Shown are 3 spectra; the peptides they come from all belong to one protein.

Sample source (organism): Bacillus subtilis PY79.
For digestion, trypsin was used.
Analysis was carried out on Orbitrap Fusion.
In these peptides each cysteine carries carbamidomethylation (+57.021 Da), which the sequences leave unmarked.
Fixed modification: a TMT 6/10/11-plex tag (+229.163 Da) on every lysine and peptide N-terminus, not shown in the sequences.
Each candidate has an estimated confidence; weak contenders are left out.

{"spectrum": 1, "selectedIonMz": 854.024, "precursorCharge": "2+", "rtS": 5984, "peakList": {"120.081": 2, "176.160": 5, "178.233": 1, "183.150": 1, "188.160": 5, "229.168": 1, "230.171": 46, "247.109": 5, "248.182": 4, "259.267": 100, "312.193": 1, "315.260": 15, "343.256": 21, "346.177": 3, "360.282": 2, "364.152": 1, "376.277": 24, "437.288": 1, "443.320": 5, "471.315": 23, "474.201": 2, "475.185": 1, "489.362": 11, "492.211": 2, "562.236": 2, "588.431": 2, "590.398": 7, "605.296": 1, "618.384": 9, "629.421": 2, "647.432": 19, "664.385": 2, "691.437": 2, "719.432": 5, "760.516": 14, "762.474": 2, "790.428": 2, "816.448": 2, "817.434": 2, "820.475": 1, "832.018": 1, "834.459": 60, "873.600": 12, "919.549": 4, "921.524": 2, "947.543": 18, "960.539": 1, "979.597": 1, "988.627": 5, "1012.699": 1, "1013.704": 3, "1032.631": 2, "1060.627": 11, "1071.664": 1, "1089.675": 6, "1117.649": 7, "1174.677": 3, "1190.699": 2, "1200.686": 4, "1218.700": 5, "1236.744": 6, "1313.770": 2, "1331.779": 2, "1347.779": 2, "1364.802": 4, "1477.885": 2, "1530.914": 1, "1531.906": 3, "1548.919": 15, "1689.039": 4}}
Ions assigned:
* 120.081 = imm(F)
* 230.171 = whole tag
* 315.260 = a1
* 343.256 = b1
* 364.152 = FTD internal
* 376.277 = y1
* 443.320 = a2
* 471.315 = b2
* 489.362 = y2
* 492.211 = QFTD internal
* 618.384 = b3
* 629.421 = y4-H2O
* 647.432 = y4
* 691.437 = a4
* 719.432 = b4
* 760.516 = y5
* 816.448 = b5-H2O
* 817.434 = b5-NH3
* 834.459 = b5
* 873.600 = y6
* 919.549 = a6
* 947.543 = b6
* 988.627 = y7
* 1032.631 = a7
* 1060.627 = b7
* 1071.664 = y8-H2O
* 1089.675 = y8
* 1117.649 = b8
* 1190.699 = a9
* 1200.686 = b9-H2O
* 1218.700 = b9
* 1236.744 = y9
* 1313.770 = b10-H2O
* 1331.779 = b10
* 1347.779 = y10-NH3
* 1364.802 = y10
ID: LQFTDILGTIK, 99%

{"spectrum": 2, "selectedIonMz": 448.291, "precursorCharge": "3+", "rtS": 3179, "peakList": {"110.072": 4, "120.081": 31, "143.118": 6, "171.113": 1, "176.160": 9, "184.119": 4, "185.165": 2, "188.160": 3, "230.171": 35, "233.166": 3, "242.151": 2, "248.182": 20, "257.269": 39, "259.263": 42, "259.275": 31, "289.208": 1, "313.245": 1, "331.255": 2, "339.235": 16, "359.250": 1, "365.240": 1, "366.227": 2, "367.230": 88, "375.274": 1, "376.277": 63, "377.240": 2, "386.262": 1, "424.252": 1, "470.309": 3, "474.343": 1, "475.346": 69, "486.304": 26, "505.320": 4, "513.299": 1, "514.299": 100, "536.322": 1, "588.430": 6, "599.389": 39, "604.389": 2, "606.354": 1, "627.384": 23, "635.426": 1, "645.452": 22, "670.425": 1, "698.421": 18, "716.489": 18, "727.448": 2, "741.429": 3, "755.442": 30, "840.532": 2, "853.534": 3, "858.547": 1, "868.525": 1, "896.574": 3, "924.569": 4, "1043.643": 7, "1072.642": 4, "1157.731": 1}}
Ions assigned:
* 110.072 = imm(H)
* 120.081 = imm(F)
* 143.118 = GI-CO internal
* 171.113 = GI internal
* 184.119 = b1^2
* 230.171 = whole tag
* 242.151 = IAG internal
* 339.235 = a1
* 359.250 = y1-NH3
* 367.230 = b1
* 376.277 = y1
* 475.346 = y2
* 486.304 = a2
* 514.299 = b2
* 588.430 = y3
* 599.389 = a3
* 627.384 = b3
* 645.452 = y4
* 670.425 = a4
* 698.421 = b4
* 716.489 = y5
* 727.448 = a5
* 755.442 = b5
* 840.532 = a6
* 868.525 = b6
ID: HFIAGIVK, 99%

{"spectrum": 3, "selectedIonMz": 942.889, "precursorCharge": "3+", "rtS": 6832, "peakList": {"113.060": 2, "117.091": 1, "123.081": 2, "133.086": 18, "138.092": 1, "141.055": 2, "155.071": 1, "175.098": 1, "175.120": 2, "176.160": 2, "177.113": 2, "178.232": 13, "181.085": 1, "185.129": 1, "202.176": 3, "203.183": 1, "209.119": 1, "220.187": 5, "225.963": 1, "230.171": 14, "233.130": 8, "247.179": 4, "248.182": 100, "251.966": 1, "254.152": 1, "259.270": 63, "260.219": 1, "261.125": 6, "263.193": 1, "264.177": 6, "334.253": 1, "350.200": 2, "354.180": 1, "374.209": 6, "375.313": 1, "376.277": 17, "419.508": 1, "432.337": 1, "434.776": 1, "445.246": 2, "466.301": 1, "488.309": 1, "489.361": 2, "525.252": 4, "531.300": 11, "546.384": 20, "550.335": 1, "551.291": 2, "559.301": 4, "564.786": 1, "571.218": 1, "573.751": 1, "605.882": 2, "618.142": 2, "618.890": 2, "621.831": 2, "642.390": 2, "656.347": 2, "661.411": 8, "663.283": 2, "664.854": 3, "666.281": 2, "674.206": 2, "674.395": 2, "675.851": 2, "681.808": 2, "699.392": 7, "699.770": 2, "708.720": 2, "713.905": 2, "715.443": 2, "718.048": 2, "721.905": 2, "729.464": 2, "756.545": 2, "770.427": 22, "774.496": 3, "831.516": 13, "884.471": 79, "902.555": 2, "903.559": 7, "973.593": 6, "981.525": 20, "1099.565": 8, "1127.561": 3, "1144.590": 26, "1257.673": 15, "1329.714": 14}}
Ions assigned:
* 185.129 = LA internal
* 230.171 = whole tag
* 233.130 = PY-CO internal
* 261.125 = PY internal
* 354.180 = PAAN internal
* 374.209 = PYL internal
* 376.277 = y1
* 445.246 = PYLA internal
* 489.361 = y2
* 531.300 = b3
* 546.384 = y3
* 661.411 = y4
* 699.392 = b5
* 770.427 = b6
* 774.496 = y5
* 831.516 = y6
* 884.471 = b7
* 902.555 = y7
* 973.593 = y8
* 981.525 = b8
* 1127.561 = b9-NH3
* 1144.590 = b9
* 1257.673 = b10
ID: SVDPAANPYLALSVLLAAGLDGIK, 90%

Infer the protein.
Glutamine synthetase (glnA, P12425).

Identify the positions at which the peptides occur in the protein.
LQFTDILGTIK (23-33), HFIAGIVK (273-280), SVDPAANPYLALSVLLAAGLDGIK (336-359).

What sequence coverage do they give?
10% coverage, from 43 of 444 residues.